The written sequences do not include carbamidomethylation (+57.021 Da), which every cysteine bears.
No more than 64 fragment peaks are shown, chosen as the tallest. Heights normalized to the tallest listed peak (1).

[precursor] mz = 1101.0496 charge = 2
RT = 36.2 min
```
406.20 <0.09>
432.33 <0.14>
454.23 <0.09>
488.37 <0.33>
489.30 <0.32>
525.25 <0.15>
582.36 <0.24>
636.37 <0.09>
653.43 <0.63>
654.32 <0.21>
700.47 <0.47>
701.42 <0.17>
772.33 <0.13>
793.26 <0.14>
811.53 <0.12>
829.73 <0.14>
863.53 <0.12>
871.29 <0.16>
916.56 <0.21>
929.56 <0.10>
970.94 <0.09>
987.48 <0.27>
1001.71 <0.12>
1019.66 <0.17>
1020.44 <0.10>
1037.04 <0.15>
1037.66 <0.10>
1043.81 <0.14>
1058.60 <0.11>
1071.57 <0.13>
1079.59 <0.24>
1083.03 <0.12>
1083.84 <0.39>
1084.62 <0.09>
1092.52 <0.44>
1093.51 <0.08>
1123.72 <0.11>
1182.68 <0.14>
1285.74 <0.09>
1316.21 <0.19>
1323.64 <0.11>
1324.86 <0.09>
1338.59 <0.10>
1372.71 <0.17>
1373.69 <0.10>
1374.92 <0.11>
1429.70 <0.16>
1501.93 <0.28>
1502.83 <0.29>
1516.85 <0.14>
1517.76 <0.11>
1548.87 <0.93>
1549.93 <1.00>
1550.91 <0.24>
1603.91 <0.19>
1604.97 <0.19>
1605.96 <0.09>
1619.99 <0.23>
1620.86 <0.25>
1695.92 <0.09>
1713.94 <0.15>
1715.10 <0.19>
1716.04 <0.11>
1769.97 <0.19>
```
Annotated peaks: y4 at 488.37, y6 +PD at 700.47, y8 +SE at 916.56, y9 +Y at 1079.59, y11 +ML at 1323.64, y13 +PQ at 1548.87, y14 +A at 1619.99, y18²⁺ at 1001.71, y19²⁺ +A at 1037.04, b6 at 582.36, b7 +A at 653.43, b12 at 1285.74, b13 +S at 1372.71, b14 +E at 1501.93, b16 +PD at 1713.94, y7-H2O at 811.53, b7-NH3 at 636.37, b16-H2O at 1695.92, precursor-H2O²⁺ at 1092.52, b7+i at 654.32, y6+i at 701.42, b13+i at 1373.69, b14+i at 1502.83, y13+i at 1549.93, y14+i at 1620.86, b16+i at 1715.10
Proposed peptide: KAGTSHAPQMLYSEPDLTVR
Certainty: fairly high
Alternative assignments: none in contention
Modified residues: none
Calculated mass: 2200.0947 Da
Precursor mass error: -4.5 ppm
Cleavages seen: 10 of 19
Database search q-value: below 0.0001
Protein: Ribonuclease E (H641_06780, U1F9C3)
Protein positions: 784-803
Neutral mass: 2200.085 Da
Order not fixed by the main ion series: G3-H6, P8-Q9, M10-L11, P15-D16, L17-R20

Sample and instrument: The sample was sourced from Cutibacterium granulosum DSM 20700. Digestion was done with trypsin. The mass spectrometer used was Orbitrap Fusion Lumos, with CID as the fragmentation method. Expect fragment mass errors of up to 0.5 m/z.